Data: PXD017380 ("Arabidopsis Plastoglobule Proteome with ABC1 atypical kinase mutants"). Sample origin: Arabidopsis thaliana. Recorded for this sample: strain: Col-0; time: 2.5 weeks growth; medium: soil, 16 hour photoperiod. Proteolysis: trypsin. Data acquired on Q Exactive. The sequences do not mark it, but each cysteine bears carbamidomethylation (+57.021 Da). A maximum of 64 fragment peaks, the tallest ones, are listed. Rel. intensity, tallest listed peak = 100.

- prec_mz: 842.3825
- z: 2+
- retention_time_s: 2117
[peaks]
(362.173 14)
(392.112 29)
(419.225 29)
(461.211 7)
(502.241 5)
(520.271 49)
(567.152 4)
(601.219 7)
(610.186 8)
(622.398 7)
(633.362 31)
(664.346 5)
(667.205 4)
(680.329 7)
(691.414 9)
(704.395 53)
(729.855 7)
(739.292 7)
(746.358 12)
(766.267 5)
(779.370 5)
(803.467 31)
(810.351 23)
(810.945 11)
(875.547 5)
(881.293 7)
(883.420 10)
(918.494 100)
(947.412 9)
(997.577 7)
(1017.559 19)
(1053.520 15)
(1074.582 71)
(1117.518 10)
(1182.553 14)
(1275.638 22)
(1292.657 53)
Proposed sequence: M(ox)DEW(diox)GVDVALTGSQK (90%)
Mods: oxidation on M1 and dioxidation on W4
Calculated mass: 1682.7458 Da
Precursor error: +2.8 ppm
Explained intensity: 72%
Neutral mass: 1682.750 Da
Order not fixed by the main ion series: M1-E3, G12-K15
Identified fragments: y4 (419.225) | y5 +T (520.271) | y6 +L (633.362) | y7 +A (704.395) | y8 +V (803.467) | y9 +D (918.494) | y10 +V (1017.559) | y11 +G (1074.582) | y12 +W(diox) (1292.657) | b3 +M(ox)DE (392.112) | b4 +W(diox) (610.186) | b5 +G (667.205) | b6 +V (766.267) | b7 +D (881.293) | y12-NH3 (1275.638)